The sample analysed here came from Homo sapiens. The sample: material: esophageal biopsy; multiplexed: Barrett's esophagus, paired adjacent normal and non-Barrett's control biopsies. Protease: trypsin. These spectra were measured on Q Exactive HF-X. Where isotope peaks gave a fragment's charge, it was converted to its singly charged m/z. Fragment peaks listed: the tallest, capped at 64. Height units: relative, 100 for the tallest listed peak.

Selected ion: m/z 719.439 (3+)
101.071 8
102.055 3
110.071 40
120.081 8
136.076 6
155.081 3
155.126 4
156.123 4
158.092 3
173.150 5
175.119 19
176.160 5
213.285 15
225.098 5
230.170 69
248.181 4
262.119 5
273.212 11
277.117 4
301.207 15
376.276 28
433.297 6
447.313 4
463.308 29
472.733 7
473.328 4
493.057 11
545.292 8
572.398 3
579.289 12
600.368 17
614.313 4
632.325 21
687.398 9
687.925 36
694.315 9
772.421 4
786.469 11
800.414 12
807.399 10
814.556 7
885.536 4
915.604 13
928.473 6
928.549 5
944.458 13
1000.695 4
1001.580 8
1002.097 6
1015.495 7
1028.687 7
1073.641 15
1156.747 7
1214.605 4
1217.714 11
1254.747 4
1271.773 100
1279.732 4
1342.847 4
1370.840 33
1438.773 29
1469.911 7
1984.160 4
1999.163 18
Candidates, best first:
  (tmt)-NK(tmt)ITLQDVVSHSK(tmt) [99%]
Modifications: a TMT 6/10/11-plex tag on the N-terminus, a TMT 6/10/11-plex tag on K2 and a TMT 6/10/11-plex tag on K13; Chemical formula: C87[13C]12H169N22[15N]3O27; Bonds covered: 10 of 12; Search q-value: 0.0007; Species: Homo sapiens; Neutral mass: 2155.295 Da
Fragment matches: 1271.773 is b7, 230.170 is cleaved tag, 110.071 is imm(H), 1370.840 is b8, 463.308 is y2, 376.276 is y1, 600.368 is y3, 915.604 is b4, 786.469 is y5, 687.398 is y4, 101.071 is imm(Q), 1469.911 is b9, 814.556 is b3, 1028.687 is b5, 1156.747 is b6, 1254.747 is b7-17, 1342.847 is a8, 885.536 is y6, 1000.695 is a5, 572.398 is int K(tmt)IT